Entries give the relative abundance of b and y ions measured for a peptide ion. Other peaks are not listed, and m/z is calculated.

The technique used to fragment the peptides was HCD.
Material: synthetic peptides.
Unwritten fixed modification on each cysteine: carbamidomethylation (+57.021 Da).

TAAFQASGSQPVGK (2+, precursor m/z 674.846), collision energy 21
173.092 ... 28 "b2" | 204.134 ... 57 "y2" | 244.129 ... 48 "b3" | 391.198 ... 31 "b4" | 400.255 ... 81 "y4" | 479.751 ... 9 "y10++" | 519.256 ... 36 "b5" | 528.314 ... 7 "y5" |
553.285 ... 39 "y11++" | 588.804 ... 33 "y12++" | 590.293 ... 28 "b6" | 615.346 ... 10 "y6" | 624.323 ... 7 "y13++" | 672.367 ... 46 "y7" | 677.325 ... 11 "b7" | 734.347 ... 7 "b8" |
759.400 ... 78 "y8" | 830.437 ... 100 "y9" | 949.437 ... 37 "b10" | 958.495 ... 65 "y10" | 1105.564 ... 26 "y11" | 1145.559 ... 26 "b12" | 1176.601 ... 13 "y12" | 1202.580 ... 6 "b13"

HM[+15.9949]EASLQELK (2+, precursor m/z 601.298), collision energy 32
147.113 ... 100 "y1" | 260.197 ... 84 "y2" | 285.102 ... 47 "b2" | 343.152 ... 14 "b6++" | 389.239 ... 31 "y3" | 407.182 ... 13 "b7++" | 414.144 ... 15 "b3" | 471.703 ... 13 "b8++" |
485.181 ... 22 "b4" | 517.298 ... 22 "y4" | 532.768 ... 7 "y9++" | 572.213 ... 41 "b5" | 630.382 ... 10 "y5" | 685.297 ... 47 "b6" | 717.414 ... 16 "y6" | 788.451 ... 33 "y7" |
813.356 ... 47 "b7" | 917.494 ... 67 "y8" | 942.399 ... 80 "b8" | 1055.483 ... 16 "b9" | 1064.529 ... 35 "y9"

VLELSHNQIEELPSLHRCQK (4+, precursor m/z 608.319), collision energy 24
147.113 ... 1 "y1" | 213.160 ... 26 "b2" | 342.202 ... 5 "b3" | 364.685 ... 1 "y5++" | 455.286 ... 1 "b4" | 461.243 ... 4 "b8++" | 503.933 ... 1 "y12+++" | 513.269 ... 8 "y8++" |
517.785 ... 1 "b9++" | 569.811 ... 4 "y9++" | 582.306 ... 1 "b10++" | 591.303 ... 1 "y4" | 630.320 ... 4 "y15+++" | 634.332 ... 6 "y10++" | 646.828 ... 1 "b11++" | 659.330 ... 10 "y16+++" |
697.025 ... 20 "y17+++" | 698.854 ... 16 "y11++" | 728.362 ... 3 "y5" | 740.039 ... 100 "y18+++" | 755.396 ... 5 "y12++" | 777.734 ... 33 "y19+++" | 793.420 ... 1 "b7" | 819.425 ... 1 "y13++" |
876.446 ... 2 "y14++" | 921.479 ... 3 "b8" | 944.976 ... 1 "y15++" | 988.492 ... 1 "y16++" | 1025.531 ... 1 "y8" | 1034.563 ... 1 "b9"